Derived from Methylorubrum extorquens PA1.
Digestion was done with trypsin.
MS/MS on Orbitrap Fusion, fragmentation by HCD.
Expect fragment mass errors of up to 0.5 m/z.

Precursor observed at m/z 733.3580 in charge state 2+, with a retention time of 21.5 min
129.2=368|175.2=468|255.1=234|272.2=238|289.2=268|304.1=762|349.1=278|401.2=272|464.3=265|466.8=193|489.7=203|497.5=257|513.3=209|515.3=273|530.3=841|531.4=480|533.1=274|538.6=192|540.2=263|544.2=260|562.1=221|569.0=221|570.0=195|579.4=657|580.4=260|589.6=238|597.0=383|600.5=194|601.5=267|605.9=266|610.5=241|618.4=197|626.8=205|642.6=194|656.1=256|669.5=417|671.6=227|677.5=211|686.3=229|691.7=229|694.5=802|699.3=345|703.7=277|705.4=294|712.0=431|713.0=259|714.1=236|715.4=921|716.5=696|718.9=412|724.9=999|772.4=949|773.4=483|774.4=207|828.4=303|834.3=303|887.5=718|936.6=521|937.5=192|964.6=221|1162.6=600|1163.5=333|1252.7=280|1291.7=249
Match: GRHLDDLEPEER
Confidence: secure
Next best: none
Modified residues: none
Formula: C60H96N20O23
Theoretical neutral mass: 1464.6957 Da
Mass error: +3.9 ppm
Organism: Methylorubrum extorquens
Observed mass: 1464.701 Da
Matched peaks: 772.4: y6; 530.3: y4; 694.5: b6; 304.1: y2; 887.5: y7; 579.4: b5; 1162.6: b10; 936.6: b8; 773.4: y6 13C; 175.2: y1; 1163.5: b10 13C; 1252.7: y10; 464.3: b4; 580.4: b5 13C; 1291.7: b11; 677.5: b6-NH3; 513.3: y4-NH3; 626.8: y10++; 937.5: b8 13C